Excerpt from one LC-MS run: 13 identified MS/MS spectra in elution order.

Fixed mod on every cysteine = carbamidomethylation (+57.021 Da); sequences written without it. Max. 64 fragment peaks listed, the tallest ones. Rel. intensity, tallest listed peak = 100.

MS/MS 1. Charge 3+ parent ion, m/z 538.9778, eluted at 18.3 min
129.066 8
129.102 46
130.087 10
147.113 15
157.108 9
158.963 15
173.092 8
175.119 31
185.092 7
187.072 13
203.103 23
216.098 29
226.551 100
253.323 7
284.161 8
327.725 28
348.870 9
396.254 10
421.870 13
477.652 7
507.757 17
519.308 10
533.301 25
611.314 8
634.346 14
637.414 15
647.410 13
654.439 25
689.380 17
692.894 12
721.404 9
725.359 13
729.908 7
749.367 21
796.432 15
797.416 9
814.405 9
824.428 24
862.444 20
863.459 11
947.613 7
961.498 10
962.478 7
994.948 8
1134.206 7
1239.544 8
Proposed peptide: REPVENVHPIIRR
Chance of being right: 99%
Intensity explained: 32%; Protein: TauD/TfdA-like domain-containing protein (FOMPIDRAFT_1046262, S8FT35)
Marked peaks:
- y1-H2O, 157.108
- y1, 175.119
- y5^2, 327.725
- y6^2, 396.254
- prec-NH3^3, 533.301
- b5, 611.314
- b11-NH3^2, 634.346
- y5-NH3, 637.414
- y5, 654.439
- y12-NH3^2, 721.404
- b6, 725.359
- y12^2, 729.908
- a7, 796.432
- b7, 824.428

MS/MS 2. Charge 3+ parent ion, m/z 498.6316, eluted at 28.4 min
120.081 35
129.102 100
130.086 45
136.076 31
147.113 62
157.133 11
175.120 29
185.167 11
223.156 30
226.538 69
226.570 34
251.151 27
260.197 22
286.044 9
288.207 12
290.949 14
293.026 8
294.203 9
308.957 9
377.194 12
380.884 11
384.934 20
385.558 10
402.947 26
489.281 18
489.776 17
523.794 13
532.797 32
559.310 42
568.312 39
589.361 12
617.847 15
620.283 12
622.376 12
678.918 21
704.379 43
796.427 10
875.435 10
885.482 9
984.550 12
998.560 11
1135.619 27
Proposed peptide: HLVIRGETASAVLK
Chance of being right: 99%
Intensity explained: 50%
Marked peaks:
- y1-H2O, 129.102
- y1-NH3, 130.086
- y1, 147.113
- a2, 223.156
- b2, 251.151
- y2, 260.197
- b9^2, 489.281
- b10-H2O^2, 523.794
- b10^2, 532.797
- b11-H2O^2, 559.310
- b11^2, 568.312
- b12^2, 617.847
- y12^2, 622.376
- y13^2, 678.918
- b11, 1135.619

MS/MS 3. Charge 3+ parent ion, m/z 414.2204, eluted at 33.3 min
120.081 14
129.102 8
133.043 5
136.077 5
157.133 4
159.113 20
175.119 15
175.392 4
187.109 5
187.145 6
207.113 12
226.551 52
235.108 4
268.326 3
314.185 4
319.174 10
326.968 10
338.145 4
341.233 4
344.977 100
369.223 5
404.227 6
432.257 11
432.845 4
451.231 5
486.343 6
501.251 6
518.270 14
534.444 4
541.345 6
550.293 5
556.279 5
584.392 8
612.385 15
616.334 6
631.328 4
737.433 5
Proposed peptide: EAHIVVCLSGR
Chance of being right: 90%
Intensity explained: 14%; Protein: Tryptophan synthase (FOMPIDRAFT_1022172, S8G197)
Marked peaks:
- imm. C(cam), 133.043
- y1, 175.119
- y3, 319.174
- b3, 338.145
- y4, 432.257
- b4, 451.231
- b5, 550.293
Probable second peptide in the scan: RLALSALNSAAR/3 at m/z 414.91, with y4 404.227, y5 518.270, b5 541.345, b6 612.385

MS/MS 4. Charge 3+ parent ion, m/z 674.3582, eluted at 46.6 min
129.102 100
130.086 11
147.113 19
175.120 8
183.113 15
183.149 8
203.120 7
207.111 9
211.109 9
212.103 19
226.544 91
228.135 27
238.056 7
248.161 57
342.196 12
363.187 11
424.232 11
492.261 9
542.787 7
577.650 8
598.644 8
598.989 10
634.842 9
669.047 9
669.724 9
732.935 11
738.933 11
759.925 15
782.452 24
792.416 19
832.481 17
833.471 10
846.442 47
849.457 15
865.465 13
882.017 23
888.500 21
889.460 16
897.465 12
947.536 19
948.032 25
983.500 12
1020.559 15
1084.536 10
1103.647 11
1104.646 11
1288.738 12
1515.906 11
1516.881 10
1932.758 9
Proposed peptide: INPNGGSIALTHPLGM(ox)TGVR
Chance of being right: 90%
Intensity explained: 23%; Protein: 3-ketoacyl-CoA thiolase (FOMPIDRAFT_1028059, S8EJ84)
Marked peaks:
- y1, 175.120
- b2-NH3, 211.109
- b2, 228.135
- y9^2, 492.261
- y10^2, 542.787
- y12^2, 634.842
- y8-CH4SO, 782.452
- y8, 846.442
- y18-CH4SO^2, 865.465
- y18^2, 897.465
- y9, 983.500
- b11-H2O, 1020.559
- y10, 1084.536

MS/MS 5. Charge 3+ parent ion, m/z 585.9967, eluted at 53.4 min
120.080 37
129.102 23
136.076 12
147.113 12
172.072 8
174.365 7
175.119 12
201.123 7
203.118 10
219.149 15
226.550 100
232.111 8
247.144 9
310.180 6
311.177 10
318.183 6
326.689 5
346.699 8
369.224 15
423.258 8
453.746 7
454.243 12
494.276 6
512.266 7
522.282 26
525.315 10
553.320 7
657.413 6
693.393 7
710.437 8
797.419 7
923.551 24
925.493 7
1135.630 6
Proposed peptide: VREHVAVDLNSILYK
Chance of being right: 99%
Intensity explained: 34%; Protein: Trehalase (FOMPIDRAFT_121769, S8E6J1)
Marked peaks:
- b2-NH3^2, 120.080
- y1-H2O, 129.102
- imm. Y, 136.076
- y1, 147.113
- y2, 310.180
- b5^2, 311.177
- b6^2, 346.699
- y3, 423.258
- b8^2, 453.746
- b4, 522.282
- y10, 1135.630

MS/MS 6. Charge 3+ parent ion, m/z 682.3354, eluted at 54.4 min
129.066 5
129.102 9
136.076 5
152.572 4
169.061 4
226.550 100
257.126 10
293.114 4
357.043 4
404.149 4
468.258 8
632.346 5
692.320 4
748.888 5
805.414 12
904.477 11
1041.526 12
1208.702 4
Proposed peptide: AGQYEVENLHVIDEATTR
Chance of being right: 90%
Intensity explained: 30%; Protein: DUF2433 domain-containing protein (FOMPIDRAFT_1131613, S8F289)
Marked peaks:
- b2, 129.066
- imm. Y, 136.076
- b3, 257.126
- y6, 692.320
- y13^2, 748.888
- y7, 805.414
- y8, 904.477
- y9, 1041.526

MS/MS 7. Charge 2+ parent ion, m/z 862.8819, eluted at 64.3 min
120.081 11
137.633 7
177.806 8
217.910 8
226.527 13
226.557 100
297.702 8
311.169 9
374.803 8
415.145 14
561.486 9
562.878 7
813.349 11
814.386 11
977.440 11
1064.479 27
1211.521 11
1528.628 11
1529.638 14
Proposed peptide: VPSDDFSYSFNYQR
Chance of being right: 90%
Intensity explained: 37%; Protein: Endoplasmic reticulum Ca-transporting P-type ATPase (FOMPIDRAFT_162650, S8E5Z6)
Marked peaks:
- imm. F, 120.081
- int(PSDD), 415.145
- y13^2, 813.349
- y6, 814.386
- y7, 977.440
- y8, 1064.479
- y12, 1528.628
- y12 isotope, 1529.638

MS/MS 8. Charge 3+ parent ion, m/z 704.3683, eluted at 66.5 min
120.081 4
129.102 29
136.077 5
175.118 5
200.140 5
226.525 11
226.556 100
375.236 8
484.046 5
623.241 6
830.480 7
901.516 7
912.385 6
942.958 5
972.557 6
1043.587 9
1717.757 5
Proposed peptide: KVPDSHADFAAAANDLISIR
Chance of being right: 90%
Intensity explained: 24%; Protein: Cytochrome P450 (FOMPIDRAFT_132141, S8F2E8)
Marked peaks:
- imm. F, 120.081
- y1, 175.118
- y3, 375.236
- int(PDSHAD), 623.241
- y7, 830.480
- y8, 901.516
- y9, 972.557
- y10, 1043.587

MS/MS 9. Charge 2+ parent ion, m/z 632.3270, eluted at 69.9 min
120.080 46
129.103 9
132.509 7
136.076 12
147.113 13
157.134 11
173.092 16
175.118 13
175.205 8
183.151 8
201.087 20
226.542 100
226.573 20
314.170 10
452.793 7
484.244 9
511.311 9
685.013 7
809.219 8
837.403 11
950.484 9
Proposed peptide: AELLDAVEFEK
Chance of being right: 90%
Intensity explained: 38%; Protein: K Homology domain-containing protein (FOMPIDRAFT_1024915, S8FH79)
Marked peaks:
- imm. F, 120.080
- y1-H2O, 129.103
- y1, 147.113
- a2, 173.092
- b2, 201.087
- b3, 314.170
- y7, 837.403
- y8, 950.484

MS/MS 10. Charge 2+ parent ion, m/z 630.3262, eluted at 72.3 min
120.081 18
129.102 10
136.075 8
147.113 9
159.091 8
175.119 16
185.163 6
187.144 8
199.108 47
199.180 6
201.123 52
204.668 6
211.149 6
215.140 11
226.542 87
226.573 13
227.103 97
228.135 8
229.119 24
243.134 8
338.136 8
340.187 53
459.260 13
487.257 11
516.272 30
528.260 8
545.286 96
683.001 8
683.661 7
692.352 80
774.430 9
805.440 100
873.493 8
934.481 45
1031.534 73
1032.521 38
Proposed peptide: VEPELFPCLR
Chance of being right: 99%
Intensity explained: 74%
Marked peaks:
- imm. F, 120.081
- y1, 175.119
- int(EP-CO), 199.108
- a2, 201.123
- int(EL-CO), 215.140
- int(EP), 227.103
- b2, 229.119
- int(EL), 243.134
- int(PEL), 340.187
- int(PELF), 487.257
- y8^2, 516.272
- y4-NH3, 528.260
- y4, 545.286
- y5, 692.352
- y6, 805.440
- y7, 934.481
- y8, 1031.534

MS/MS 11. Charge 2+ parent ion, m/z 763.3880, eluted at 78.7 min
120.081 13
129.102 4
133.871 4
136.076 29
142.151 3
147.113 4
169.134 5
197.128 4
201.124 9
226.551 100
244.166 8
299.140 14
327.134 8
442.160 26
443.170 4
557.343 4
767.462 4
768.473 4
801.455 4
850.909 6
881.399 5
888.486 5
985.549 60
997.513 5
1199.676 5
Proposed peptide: YYDVPSPFPTLAR
Chance of being right: 99%
Intensity explained: 51%; Protein: tRNA ligase (FOMPIDRAFT_1111366, S8ESC6)
Marked peaks:
- imm. F, 120.081
- imm. Y, 136.076
- int(VP-CO), 169.134
- int(VP), 197.128
- a2, 299.140
- b2, 327.134
- b3, 442.160
- y5, 557.343
- y7, 801.455
- y8, 888.486
- y9, 985.549

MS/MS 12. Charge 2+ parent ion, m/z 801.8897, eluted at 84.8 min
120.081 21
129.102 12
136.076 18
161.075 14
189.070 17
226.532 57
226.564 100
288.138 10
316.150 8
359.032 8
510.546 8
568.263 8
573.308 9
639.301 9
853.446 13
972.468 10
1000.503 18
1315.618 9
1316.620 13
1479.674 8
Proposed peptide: GMVTDVFTIAEYEK
Chance of being right: 90%
Intensity explained: 37%; Protein: Enoyl reductase (ER) domain-containing protein (FOMPIDRAFT_1025056, S8DXU9)
Marked peaks:
- imm. F, 120.081
- y1-H2O, 129.102
- imm. Y, 136.076
- a2, 161.075
- b2, 189.070
- b3, 288.138
- int(VTD), 316.150
- y4, 568.263
- y5, 639.301
- y8, 1000.503

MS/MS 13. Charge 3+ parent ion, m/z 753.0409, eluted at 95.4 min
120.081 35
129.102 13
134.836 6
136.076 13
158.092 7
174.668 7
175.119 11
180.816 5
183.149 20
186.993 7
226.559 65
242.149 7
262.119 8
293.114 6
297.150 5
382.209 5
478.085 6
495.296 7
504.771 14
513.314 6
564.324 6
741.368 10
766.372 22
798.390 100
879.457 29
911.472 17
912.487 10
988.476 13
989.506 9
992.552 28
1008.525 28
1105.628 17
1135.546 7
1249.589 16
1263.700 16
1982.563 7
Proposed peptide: KYGISFYEFNPLGGGFFTGR
Chance of being right: 90%
Intensity explained: 49%
Marked peaks:
- imm. F, 120.081
- imm. Y, 136.076
- y1-NH3, 158.092
- y1, 175.119
- int(FN), 262.119
- int(YE), 293.114
- int(NPLG), 382.209
- y10^2, 504.771
- y7, 741.368
- y8, 798.390
- y9, 911.472
- b8, 988.476
- y10, 1008.525
- b9, 1135.546
- b10, 1249.589
Probable second peptide in the scan: GAIGTLLISDELFR/2 at m/z 752.92, with b3 242.149, y6 766.372, y7 879.457, y9 1105.628, y11 1263.700

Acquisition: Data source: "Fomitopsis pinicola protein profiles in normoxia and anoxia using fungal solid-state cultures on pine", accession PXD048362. The sample analysed here came from Fomitopsis pinicola. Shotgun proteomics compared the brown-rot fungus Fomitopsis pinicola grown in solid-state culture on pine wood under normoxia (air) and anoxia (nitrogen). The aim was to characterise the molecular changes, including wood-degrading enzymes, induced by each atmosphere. The digestion used trypsin. The mass spectrometer was Orbitrap Exploris 480.